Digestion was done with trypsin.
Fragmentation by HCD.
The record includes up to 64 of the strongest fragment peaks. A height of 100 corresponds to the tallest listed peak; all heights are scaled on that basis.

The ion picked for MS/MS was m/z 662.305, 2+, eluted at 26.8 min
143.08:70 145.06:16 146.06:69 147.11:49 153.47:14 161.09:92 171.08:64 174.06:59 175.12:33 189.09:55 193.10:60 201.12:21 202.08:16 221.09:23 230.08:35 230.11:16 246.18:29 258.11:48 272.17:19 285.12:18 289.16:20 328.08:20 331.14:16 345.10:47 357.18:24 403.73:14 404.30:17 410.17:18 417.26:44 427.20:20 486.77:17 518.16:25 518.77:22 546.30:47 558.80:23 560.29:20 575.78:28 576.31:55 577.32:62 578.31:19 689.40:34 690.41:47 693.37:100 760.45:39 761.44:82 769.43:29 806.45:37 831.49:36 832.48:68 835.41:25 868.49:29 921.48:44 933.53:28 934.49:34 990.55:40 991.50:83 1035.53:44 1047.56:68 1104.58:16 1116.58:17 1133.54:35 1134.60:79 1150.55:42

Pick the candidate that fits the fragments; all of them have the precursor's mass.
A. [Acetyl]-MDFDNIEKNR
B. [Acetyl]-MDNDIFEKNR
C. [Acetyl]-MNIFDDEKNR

B ([Acetyl]-MDNDIFEKNR). A count of matched b and y ions gives 8 for A, 13 for B and 7 for C.

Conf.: high
Fragment matches: a1 (146.06), b1 (174.06), y1 (175.12), y2 (289.16), internal DND (345.10), y6^2+ (403.73), y3 (417.26), b4 (518.16), y4 (546.30), y9^2+ (575.78), y5 (693.37), y6 (806.45), y7 (921.48), y8 (1035.53), y9 (1150.55)